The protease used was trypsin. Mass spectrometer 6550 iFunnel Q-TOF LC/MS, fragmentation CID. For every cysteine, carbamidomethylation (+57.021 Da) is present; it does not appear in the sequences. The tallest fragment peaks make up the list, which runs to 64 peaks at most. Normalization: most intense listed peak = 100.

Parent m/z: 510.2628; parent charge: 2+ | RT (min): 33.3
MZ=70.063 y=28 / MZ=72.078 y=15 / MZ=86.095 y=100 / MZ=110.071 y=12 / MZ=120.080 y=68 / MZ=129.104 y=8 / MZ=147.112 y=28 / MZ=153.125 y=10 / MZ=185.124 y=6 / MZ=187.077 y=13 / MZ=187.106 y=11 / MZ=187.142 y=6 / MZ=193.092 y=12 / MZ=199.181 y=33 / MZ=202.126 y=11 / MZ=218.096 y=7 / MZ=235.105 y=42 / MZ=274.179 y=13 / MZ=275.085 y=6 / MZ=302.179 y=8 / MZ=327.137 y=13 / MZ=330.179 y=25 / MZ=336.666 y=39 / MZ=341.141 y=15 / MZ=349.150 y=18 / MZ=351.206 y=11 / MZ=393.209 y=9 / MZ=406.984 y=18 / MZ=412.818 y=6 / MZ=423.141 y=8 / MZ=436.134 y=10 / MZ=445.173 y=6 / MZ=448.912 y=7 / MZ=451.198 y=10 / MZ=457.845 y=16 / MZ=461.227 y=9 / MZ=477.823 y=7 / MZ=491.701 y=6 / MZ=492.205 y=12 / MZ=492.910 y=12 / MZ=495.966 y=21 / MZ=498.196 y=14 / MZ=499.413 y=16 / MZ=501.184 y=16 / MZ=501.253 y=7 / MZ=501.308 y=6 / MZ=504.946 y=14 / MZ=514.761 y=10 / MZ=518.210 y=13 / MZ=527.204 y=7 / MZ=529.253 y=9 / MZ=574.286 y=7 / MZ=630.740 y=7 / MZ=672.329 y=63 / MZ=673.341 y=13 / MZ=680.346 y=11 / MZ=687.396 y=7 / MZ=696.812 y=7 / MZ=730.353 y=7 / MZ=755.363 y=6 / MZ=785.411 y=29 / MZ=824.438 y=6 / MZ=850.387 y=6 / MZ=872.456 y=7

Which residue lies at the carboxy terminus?
The residue is lysine (K).

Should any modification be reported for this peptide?
No modification to report.

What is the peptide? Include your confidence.
FSLPENANK, firm

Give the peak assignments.
70.06: immonium P; 86.10: immonium L/I; 120.08: immonium F; 147.11: y1; 235.11: b2; 330.18: b3-H2O; 336.67: y6++; 341.14: internal PEN; 393.21: y7++; 501.25: p-H2O++; 574.29: b5; 672.33: y6; 785.41: y7; 872.46: y8

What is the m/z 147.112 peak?
m/z 147.112: y1, the last residue (K), charge 1+.

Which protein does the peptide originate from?
SHSP domain-containing protein (L484_003775, W9RBL0, Morus notabilis), residues 118 to 126.

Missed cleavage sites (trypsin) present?
The peptide contains none.